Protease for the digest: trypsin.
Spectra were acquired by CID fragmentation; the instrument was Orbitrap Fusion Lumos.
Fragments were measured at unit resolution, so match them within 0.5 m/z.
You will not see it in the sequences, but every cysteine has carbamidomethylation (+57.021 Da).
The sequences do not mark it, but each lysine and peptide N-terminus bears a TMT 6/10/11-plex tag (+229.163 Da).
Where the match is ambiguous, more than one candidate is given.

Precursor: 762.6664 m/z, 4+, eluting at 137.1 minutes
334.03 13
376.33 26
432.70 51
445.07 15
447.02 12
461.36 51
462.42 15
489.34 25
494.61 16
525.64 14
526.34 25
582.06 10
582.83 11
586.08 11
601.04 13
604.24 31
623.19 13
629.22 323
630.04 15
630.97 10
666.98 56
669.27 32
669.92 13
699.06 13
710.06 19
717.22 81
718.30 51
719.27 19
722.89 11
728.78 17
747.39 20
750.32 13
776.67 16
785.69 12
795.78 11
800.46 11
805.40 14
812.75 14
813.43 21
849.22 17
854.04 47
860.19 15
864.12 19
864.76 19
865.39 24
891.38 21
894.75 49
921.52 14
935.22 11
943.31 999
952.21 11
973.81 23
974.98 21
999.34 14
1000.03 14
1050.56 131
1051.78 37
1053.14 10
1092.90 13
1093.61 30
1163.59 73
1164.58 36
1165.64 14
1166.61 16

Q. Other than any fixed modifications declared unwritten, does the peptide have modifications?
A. No, nothing to report.

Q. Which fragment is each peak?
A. y1 at 376.33 | y2 at 489.34 | b4 at 604.24 | y14+++ at 629.22 | y15+++ at 666.98 | y9++ at 669.27 | b5 at 717.22 | y13++ at 894.75 | y14++ at 943.31 | b8 at 1050.56 | b9 at 1163.59 | b9 M+1 at 1164.58

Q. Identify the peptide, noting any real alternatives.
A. MAATLFGEIPYSTVHEALHNFLK, very strong